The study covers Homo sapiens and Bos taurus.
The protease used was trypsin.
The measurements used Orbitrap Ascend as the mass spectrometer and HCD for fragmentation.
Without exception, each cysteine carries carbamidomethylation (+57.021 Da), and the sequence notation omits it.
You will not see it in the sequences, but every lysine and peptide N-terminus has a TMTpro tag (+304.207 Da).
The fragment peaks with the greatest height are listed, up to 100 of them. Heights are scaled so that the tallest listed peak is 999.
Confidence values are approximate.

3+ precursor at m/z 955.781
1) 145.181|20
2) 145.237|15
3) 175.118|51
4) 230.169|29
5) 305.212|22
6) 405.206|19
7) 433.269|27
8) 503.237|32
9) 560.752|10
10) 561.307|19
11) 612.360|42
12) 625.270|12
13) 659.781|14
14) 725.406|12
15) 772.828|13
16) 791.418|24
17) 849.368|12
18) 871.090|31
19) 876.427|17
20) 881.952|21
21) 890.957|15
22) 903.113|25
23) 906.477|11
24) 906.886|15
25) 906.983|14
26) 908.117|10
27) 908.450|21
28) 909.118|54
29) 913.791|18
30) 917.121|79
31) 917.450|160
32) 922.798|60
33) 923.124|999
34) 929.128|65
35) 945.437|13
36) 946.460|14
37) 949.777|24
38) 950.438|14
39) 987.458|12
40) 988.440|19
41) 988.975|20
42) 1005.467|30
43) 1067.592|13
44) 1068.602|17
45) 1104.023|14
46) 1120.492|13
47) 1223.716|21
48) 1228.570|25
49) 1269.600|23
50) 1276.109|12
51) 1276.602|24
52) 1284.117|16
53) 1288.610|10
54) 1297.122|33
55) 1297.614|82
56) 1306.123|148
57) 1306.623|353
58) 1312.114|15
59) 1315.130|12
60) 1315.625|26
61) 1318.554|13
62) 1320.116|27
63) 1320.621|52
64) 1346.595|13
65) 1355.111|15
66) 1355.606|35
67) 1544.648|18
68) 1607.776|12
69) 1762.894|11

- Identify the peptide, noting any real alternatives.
  QQTEKPES(ph)EDEWERTER
Probability correct: 0.99
Lower-ranked matches: -

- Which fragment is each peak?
  y_1 at 175.118, y_3 at 405.206, y_4 at 561.307, y_6 at 876.427, y_7 at 1005.467, y_7^2+ at 503.237, y_8 at 1120.492, y_8^2+ at 560.752, y_9^2+ at 625.270, b_1 at 433.269, b_4 at 791.418, b_5 at 1223.716, b_5^2+ at 612.360, b_7^2+ at 725.406, y_7-H2O at 987.458, y_7-NH3 at 988.440, y_10-H3PO4 at 1318.554, y_10-H3PO4^2+ at 659.781, y_12-H3PO4 at 1544.648, y_12-H3PO4^2+ at 772.828, y_13-H3PO4^2+ at 988.975, b_10-H3PO4 at 1762.894, b_10-H3PO4^2+ at 881.952, b_13-H3PO4^2+ at 1104.023, b_16-H3PO4^2+ at 1297.122, precursor-H3PO4^3+ at 923.124, precursor-H2O^3+ at 949.777, cleaved tag at 305.212, b_16-H3PO4^2+ isotope at 1297.614